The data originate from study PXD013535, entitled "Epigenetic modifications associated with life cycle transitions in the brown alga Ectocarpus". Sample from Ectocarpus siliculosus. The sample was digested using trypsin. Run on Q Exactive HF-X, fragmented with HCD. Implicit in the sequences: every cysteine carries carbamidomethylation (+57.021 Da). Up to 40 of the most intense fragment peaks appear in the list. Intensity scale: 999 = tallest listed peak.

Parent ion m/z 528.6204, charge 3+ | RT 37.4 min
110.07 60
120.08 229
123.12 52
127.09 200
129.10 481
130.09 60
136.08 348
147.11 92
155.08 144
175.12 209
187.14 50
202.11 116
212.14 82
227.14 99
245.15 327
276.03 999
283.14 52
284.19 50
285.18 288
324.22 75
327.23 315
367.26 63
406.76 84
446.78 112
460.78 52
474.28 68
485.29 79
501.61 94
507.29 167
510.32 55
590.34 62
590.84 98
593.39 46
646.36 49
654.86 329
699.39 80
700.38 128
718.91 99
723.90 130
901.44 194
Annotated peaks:
- 175.12: y(1) +R
- 474.28: y(3) +WI
- 700.38: y(5) +PQ(deam)
- 590.84: y(9)^2+
- 654.86: y(10)^2+ +Q
- 718.91: y(11)^2+ +K
- 646.36: y(10)-NH3^2+
- 212.14: b(2)-CH4SO
- 507.29: precursor-CH4SO^3+
Suggested sequence: M(ox)KQNRPIPQ(deam)WIR (0.55); or M(ox)KQ(deam)NRPIPQWIR (0.25); or M(ox)KQN(deam)RPIPQWIR (0.20)
The fragments leave the site open.
Organism: Ectocarpus siliculosus
Neutral mass: 1582.839 Da